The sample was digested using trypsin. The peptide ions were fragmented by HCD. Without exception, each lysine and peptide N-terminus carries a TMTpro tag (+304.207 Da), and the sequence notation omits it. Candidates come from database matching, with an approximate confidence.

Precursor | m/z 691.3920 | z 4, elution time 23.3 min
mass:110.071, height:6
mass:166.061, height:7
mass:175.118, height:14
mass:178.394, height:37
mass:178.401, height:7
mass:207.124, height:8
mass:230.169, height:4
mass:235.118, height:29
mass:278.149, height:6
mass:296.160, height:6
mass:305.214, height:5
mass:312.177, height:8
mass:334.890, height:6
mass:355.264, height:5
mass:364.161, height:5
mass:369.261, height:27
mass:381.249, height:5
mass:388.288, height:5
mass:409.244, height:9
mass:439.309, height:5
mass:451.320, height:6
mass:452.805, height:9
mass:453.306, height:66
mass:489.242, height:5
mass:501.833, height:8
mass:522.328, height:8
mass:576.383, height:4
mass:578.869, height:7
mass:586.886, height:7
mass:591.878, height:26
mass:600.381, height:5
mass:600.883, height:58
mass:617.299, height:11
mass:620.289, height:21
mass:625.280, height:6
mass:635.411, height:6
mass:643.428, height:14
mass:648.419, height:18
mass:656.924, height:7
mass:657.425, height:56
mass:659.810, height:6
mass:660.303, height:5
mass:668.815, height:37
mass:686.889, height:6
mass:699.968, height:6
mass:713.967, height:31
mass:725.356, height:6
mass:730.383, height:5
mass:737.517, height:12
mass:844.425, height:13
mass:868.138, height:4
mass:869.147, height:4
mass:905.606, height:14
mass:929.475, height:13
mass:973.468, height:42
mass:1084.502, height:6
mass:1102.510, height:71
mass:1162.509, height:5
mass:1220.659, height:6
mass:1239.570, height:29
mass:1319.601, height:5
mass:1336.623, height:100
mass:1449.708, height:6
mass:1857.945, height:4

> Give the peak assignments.
y1 175.118, y4 489.242, y5 617.299, y6 730.383, y7 844.425, y8 973.468, y9 1102.510, y10 1239.570, y10^2 620.289, y11 1336.623, y11^2 668.815, y12 1449.708, y12^2 725.356, y16 1857.945, y16^2 929.475, b1 737.517, b1^2 369.261, b3 905.606, b3^2 453.306, b4^2 501.833, b6^2 600.883, b7^2 657.425, b8^2 713.967, y9-18 1084.502, y11-17 1319.601, y11-18^2 659.810, y11-17^2 660.303, b6-18^2 591.878, b7-18^2 648.419, p-18^4 686.889, int(PH-28) 207.124, int(PH) 235.118, int(PPT-18) 278.149, int(PPT) 296.160, int(PHE) 364.161, int(PPTL) 409.244, int(PPTLL) 522.328, H immonium 110.071, intact tag 305.214

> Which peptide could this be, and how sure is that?
KPAPPTLLPHEENIQNAER (prob. 0.99)